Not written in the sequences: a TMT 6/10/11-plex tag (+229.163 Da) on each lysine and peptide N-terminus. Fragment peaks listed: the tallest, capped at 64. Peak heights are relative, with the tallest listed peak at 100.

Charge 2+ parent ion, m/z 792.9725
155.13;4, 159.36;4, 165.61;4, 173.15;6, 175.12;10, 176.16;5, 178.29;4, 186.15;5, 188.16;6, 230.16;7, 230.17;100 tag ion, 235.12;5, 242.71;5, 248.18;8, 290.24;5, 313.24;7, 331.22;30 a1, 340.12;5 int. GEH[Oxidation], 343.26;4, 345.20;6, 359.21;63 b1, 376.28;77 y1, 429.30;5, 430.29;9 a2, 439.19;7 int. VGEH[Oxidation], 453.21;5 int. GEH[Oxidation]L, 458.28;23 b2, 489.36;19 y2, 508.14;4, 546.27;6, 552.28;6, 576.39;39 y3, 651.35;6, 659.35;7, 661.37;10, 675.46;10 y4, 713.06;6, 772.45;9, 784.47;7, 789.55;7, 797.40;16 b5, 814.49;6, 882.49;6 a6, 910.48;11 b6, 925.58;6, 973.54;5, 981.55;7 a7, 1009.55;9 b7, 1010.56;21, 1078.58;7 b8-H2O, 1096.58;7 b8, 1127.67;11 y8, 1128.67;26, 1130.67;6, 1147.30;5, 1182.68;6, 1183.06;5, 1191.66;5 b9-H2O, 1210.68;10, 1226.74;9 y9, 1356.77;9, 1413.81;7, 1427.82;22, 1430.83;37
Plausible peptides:
- EVGEH[Oxidation]LVSIK | likely
Observed mass: 1583.930 Da

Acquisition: This sample is of Canis lupus familiaris origin. Time-resolved APEX2 proximity proteomics of ZO-1 in MDCK-II cells after a calcium switch, to follow how tight junction composition changes during belt assembly. Samples are compared with the calcium-depleted state (time zero) using TMT10plex labelling. Sample conditions: strain: MDCK-II. Digestion was done with trypsin. Acquisition instrument: Orbitrap Fusion Lumos.